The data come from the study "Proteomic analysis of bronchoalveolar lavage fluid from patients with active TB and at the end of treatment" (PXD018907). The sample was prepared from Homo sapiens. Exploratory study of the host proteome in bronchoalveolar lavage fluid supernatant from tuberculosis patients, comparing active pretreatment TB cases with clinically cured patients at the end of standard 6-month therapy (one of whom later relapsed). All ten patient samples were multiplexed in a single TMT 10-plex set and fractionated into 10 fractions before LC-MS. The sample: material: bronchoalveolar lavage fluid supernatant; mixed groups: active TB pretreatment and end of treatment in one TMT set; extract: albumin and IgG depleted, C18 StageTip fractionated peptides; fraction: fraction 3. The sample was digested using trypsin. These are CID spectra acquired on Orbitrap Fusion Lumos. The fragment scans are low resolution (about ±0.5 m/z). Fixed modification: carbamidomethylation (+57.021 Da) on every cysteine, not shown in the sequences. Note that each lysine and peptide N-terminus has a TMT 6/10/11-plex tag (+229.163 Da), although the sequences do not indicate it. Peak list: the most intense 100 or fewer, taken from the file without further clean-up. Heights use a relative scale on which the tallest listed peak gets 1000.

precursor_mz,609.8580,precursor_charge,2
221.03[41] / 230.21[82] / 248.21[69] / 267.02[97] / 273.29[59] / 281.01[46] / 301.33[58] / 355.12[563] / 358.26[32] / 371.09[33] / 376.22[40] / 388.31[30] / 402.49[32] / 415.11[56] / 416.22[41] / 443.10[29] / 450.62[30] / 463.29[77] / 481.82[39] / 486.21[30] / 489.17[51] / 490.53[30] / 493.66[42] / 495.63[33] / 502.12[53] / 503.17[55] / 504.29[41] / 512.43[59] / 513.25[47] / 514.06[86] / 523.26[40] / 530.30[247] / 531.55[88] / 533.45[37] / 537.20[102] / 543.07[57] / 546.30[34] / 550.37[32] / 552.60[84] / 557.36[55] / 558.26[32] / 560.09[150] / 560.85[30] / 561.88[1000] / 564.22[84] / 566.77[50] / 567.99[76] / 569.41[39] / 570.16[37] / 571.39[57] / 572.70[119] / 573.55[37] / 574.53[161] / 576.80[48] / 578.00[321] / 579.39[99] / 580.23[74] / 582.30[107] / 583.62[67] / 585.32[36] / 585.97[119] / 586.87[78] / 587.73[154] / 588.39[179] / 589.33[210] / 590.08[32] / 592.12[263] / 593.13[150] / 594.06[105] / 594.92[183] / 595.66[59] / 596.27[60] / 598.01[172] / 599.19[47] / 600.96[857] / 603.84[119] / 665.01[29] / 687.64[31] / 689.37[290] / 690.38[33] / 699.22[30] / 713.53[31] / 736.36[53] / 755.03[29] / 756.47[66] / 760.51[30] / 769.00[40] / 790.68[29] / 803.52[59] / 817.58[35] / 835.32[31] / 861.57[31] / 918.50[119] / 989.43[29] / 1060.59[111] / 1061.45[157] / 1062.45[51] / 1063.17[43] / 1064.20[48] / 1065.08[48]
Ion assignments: {"376.22": "y1+ +K", "463.29": "y2+ +S", "592.12": "y3+ +E", "689.37": "y4+ +P", "817.58": "y5+ +Q", "918.50": "y6+ +T", "301.33": "b1+ +A", "530.30": "b3+ +TQ", "756.47": "b5+ +PE", "358.26": "y1-H2O+", "273.29": "a1+", "600.96": "precursor-H2O++", "690.38": "y4+ M+1"}
Best hit: ATQPESK, 0.98
Modified residues: only the fixed ones
Calculated mass: 1217.7021 Da
Share of listed intensity explained: 23%
Bonds covered: 6 of 6
Taxon: Homo sapiens